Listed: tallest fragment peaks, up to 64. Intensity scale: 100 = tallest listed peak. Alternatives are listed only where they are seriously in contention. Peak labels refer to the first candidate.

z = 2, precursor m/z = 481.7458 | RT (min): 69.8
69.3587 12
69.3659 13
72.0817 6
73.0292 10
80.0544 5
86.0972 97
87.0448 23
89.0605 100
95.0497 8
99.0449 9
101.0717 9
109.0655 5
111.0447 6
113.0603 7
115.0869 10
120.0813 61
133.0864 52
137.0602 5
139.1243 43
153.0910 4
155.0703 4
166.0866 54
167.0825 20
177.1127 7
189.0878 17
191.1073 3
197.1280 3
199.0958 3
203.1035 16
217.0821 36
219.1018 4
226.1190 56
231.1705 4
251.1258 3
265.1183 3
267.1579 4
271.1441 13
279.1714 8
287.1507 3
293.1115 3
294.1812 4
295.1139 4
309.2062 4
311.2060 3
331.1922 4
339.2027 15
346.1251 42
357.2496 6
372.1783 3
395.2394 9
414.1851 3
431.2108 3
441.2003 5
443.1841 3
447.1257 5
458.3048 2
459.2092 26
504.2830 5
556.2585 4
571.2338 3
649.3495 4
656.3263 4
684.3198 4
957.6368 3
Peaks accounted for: 166.0866 y1 +F, 279.1714 y2 +I, 504.2830 y4 +PQ, 217.0821 b2 +SE, 346.1251 b3 +E, 459.2092 b4 +L, 556.2585 b5 +P, 684.3198 b6 +Q, 441.2003 b4-H2O, 189.0878 a2, 431.2108 a4, 656.3263 a6, 339.2027 int. LPQ, 372.1783 int. EEL, 86.0972 immonium L/I, 101.0717 immonium Q, 120.0813 immonium F
Peptide: SEELPQIF
ID confidence: 0.99
Other possibilities: n/a
Mods: none
Calculated mass: 961.4757 Da
Error: +1.4 ppm
Explained intensity: 43%
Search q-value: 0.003
From protein: Amelotin (AMTN, Q6UX39)
Position in protein: 116-123
Species: Homo sapiens
Order not fixed by the main ion series: S1-E2

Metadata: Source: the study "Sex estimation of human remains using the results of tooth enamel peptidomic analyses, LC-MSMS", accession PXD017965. Sampled organism(s): Homo sapiens. Enamel etched with 1.5 M HCl (three 4-min or one 10-min incubation), dried, desalted on SDB-XC StageTips; nanoLC on 50 cm C18 column, Q Exactive Plus, data-dependent HCD MS/MS. Recorded for this sample: material: tooth enamel (archaeological remains). No protease step here; the peptides were measured undigested.